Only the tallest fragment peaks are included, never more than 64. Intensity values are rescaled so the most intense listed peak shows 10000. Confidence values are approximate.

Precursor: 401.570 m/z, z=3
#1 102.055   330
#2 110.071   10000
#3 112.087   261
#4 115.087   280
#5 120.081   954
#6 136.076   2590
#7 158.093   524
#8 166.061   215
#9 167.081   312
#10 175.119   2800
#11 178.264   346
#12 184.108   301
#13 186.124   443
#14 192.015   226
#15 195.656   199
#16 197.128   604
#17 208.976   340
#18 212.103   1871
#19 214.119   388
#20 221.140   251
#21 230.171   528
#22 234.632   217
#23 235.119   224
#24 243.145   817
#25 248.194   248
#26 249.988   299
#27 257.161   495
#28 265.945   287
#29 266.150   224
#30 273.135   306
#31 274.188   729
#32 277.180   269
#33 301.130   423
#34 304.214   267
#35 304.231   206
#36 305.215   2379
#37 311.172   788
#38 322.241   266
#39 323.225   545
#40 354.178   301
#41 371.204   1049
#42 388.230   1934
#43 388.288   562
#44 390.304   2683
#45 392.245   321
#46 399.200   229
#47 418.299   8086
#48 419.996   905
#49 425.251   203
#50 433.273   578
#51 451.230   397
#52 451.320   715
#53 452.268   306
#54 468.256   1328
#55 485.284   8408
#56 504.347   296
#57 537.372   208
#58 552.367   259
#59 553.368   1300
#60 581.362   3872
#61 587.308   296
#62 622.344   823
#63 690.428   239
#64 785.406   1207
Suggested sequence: [TMTpro]-IYHPNVR
Estimated probability: 0.99
Molecular formula: C49[13C]7H88N14[15N]2O13
Taxon: Mus musculus
Fragment annotation:
175.119	y1
274.188	y2
388.230	y3
485.284	y4
243.145	y4^2+
622.344	y5
785.406	y6
418.299	b1
581.362	b2
158.093	y1-NH3
257.161	y2-NH3
371.204	y3-NH3
468.256	y4-NH3
234.632	y4-NH3^2+
390.304	a1
553.368	a2
690.428	a3
184.108	PN-CO internal
186.124	NV-CO internal
212.103	PN internal
214.119	NV internal
235.119	HP internal
273.135	YH-CO internal
301.130	YH internal
311.172	PNV internal
110.071	imm H
112.087	imm R-NH3
136.076	imm Y
305.215	cleaved tag

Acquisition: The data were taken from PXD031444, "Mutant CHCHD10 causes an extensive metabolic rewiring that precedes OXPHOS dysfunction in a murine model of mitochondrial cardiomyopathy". Derived from Mus musculus. Sample details: material: heart. Digestion of the proteins employed trypsin. Acquisition: HCD on Orbitrap Fusion Lumos.